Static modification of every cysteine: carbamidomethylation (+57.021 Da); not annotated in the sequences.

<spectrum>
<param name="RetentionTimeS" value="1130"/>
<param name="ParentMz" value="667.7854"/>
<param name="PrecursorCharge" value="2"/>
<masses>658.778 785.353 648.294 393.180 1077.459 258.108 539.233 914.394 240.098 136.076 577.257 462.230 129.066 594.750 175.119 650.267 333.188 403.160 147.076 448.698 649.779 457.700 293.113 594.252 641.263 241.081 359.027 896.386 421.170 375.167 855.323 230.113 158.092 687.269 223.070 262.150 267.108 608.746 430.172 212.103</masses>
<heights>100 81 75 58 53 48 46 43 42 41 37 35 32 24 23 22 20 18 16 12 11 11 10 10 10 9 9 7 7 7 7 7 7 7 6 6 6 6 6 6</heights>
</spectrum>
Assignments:
p-H2O^2 658.778
y(7) 785.353
y(6) 648.294
y(7)^2 393.180
y(9) 1077.459
b(2) 258.108
y(9)^2 539.233
y(8) 914.394
b(2)-H2O 240.098
imm Y 136.076
y(5) 577.257
y(4) 462.230
y(10)-NH3^2 594.750
y(1) 175.119
y(3) 333.188
b(3)-H2O 403.160
y(8)-H2O^2 448.698
y(8)^2 457.700
internal YE 293.113
y(10)-H2O^2 594.252
b(2)-NH3 241.081
y(8)-H2O 896.386
b(3) 421.170
b(7)-H2O 855.323
a(2) 230.113
y(1)-NH3 158.092
b(5) 687.269
y(2) 262.150
internal EH 267.108
internal YEH 430.172
Peptide call: EQYEHADEASR
Confidence: secure, 99%
Also possible: none
Elemental formula: C54H79N17O23
Monoisotopic mass: 1333.5535 Da
Mass error: +2.1 ppm
Intensity explained: 87%
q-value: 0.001
Neutral mass: 1333.556 Da
Residues whose order the peaks leave open: E1-Q2

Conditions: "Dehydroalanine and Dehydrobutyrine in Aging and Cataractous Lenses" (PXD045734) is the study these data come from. The sample originates from Homo sapiens. Conditions of this sample: material: lens fiber cells; extract: urea-insoluble fraction; lens region: inner nucleus. Protein cleavage by trypsin. Fragmentation: HCD; instrument: Q Exactive.